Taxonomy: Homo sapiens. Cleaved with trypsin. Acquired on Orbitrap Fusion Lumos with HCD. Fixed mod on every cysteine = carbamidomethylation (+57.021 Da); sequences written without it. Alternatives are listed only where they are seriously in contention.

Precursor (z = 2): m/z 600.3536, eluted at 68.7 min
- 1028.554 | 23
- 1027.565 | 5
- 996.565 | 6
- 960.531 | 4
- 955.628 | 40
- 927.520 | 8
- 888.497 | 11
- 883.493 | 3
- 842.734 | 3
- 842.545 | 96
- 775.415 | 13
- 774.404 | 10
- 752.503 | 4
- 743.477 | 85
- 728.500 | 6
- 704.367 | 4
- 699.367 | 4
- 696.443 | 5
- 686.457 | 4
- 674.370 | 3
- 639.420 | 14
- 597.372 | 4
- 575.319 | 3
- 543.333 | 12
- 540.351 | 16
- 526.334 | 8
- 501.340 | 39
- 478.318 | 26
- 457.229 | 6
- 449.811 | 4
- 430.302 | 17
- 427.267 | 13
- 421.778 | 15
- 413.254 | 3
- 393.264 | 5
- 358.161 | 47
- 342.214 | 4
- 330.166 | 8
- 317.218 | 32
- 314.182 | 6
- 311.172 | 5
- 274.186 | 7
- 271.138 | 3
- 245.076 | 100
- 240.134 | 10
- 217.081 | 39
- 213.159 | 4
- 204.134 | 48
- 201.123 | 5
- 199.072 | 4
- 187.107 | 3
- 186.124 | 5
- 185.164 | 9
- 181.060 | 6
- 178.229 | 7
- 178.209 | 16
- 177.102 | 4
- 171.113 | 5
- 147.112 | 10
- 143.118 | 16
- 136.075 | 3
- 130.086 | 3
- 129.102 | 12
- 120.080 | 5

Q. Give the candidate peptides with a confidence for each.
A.
- DEIVK[+114.0429]ALLGK (confidence 99%)

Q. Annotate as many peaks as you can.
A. y1-H2O at 129.10; y1-NH3 at 130.09; int(LG-CO) at 143.12; y1 at 147.11; int(LG) at 171.11; int(IV-CO) at 185.16; y2-H2O at 186.12; y2-NH3 at 187.11; y2 at 204.13; int(IV) at 213.16; a2 at 217.08; b2 at 245.08; int(K[+114.0429]A) at 314.18; y3 at 317.22; a3 at 330.17; int(VK[+114.0429]) at 342.21; b3 at 358.16; y7²⁺ at 421.78; int(K[+114.0429]AL) at 427.27; y4 at 430.30; b4 at 457.23; y8²⁺ at 478.32; y5 at 501.34; int(IVK[+114.0429]A) at 526.33; int(K[+114.0429]ALL) at 540.35; b5 at 699.37; y6 at 743.48; y7 at 842.55; b7 at 883.49; y8 at 955.63; b8 at 996.57

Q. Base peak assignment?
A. m/z 245.076: b2, the first 2 residues (DE), charge 1+.

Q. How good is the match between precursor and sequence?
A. Error in ppm: +0.4 (calculated m/z 600.3533).

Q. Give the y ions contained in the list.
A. y1, y2, y3, y4, y5, y6, y7 and y8.